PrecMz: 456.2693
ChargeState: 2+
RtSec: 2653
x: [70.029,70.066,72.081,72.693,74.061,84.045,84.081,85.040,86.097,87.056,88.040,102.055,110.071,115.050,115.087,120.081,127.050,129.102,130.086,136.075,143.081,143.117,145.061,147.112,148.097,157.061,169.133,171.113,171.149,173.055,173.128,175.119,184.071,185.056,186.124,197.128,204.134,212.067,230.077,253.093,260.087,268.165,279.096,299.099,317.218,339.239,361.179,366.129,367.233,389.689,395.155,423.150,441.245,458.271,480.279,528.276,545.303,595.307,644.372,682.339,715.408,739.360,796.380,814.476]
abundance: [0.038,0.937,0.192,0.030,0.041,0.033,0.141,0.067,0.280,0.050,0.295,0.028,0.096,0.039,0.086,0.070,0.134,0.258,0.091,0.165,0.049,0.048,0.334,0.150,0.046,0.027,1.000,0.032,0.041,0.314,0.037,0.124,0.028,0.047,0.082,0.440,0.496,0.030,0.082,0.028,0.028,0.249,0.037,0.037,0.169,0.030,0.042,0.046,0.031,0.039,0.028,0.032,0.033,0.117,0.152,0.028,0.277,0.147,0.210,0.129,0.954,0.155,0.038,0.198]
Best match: PVAVSPSVR
Match probability: 99%
Competing matches: nothing close
Modifications: none; Molecular formula: C40H70N12O12; Monoisotopic mass: 910.5236 Da; Precursor mass error: +0.5 ppm; Share of listed intensity explained: 50%; Bonds covered: 6 of 8; Measured neutral mass: 910.524 Da; Residues whose order the peaks leave open: P6-V8
Ion assignments:
- 70.07: Imm-P
- 72.08: Imm-V
- 143.12: internal VA-CO
- 169.13: a2
- 171.11: internal VA
- 175.12: y1
- 197.13: b2
- 268.17: b3
- 339.24: a4
- 367.23: b4
- 441.25: y4-NH3
- 458.27: y4
- 528.28: y5-NH3
- 545.30: y5
- 644.37: y6
- 715.41: y7
- 814.48: y8

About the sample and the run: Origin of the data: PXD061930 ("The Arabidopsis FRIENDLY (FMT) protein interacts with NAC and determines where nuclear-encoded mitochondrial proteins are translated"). This sample is of Arabidopsis thaliana origin. Conditions of this sample: material: seedlings; time: 8 days growth, 6 h biotin labelling; medium: liquid medium; extract: streptavidin-purified biotinylated proteins, on-bead trypsin digest. The digest was prepared with trypsin. Acquired on Q Exactive Plus.